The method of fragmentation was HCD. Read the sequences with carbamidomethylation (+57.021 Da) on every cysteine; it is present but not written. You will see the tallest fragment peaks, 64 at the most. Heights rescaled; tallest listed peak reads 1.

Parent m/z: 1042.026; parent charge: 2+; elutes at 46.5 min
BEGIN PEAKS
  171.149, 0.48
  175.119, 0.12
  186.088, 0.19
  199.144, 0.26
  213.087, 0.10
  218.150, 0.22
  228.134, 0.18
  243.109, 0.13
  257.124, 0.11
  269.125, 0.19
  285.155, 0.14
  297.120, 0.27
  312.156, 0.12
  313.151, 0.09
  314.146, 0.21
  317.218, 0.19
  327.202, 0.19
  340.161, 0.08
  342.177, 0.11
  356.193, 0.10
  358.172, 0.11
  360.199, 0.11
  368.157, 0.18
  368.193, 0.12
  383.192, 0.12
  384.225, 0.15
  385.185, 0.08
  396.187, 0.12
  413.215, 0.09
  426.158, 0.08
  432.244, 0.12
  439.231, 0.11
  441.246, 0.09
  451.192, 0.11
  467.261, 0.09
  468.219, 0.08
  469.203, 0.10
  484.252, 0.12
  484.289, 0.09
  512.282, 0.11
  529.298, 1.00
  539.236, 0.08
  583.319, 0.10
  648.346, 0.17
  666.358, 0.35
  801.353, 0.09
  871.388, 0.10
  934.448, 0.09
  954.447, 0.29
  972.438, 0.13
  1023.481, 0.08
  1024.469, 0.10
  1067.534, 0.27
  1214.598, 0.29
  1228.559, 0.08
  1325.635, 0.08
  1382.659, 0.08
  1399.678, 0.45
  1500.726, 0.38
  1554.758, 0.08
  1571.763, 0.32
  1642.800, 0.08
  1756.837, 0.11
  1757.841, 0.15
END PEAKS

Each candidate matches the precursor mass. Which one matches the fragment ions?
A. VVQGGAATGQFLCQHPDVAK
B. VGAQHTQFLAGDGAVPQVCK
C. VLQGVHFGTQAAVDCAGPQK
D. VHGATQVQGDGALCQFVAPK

Option: A; peptide: VVQGGAATGQFLCQHPDVAK. Ion types: b and y; matched: 20 for A, 3 for B, 0 for C and 0 for D.

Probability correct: 0.99
Annotated peaks: y5 (529.298), a2 (171.149), y12 (1399.678), y13 (1500.726), y6 (666.358), y14 (1571.763), y10 (1214.598), y8 (954.447), y9 (1067.534), b2 (199.144), y2 (218.150), int(QGGA) (314.146), y3 (317.218), int(QG) (186.088), b3 (327.202), int(VQ) (228.134), y6-18 (648.346), b4 (384.225), y17 iso1 (1757.841), int(VQG) (285.155), int(QGG) (243.109), y4 (432.244), int(PDVA) (383.192), int(PDV) (312.156), int(ATGQ) (358.172), b6 (512.282), int(VQGG) (342.177), y17 (1756.837), int(GGAA) (257.124), int(PD) (213.087), b7 (583.319), b5 (441.246), y18-17^2 (934.448), a6 (484.289), y11-17 (1325.635), b15 (1554.758), y15 (1642.800), int(CQH) (426.158), int(LCQH) (539.236), y12-17 (1382.659)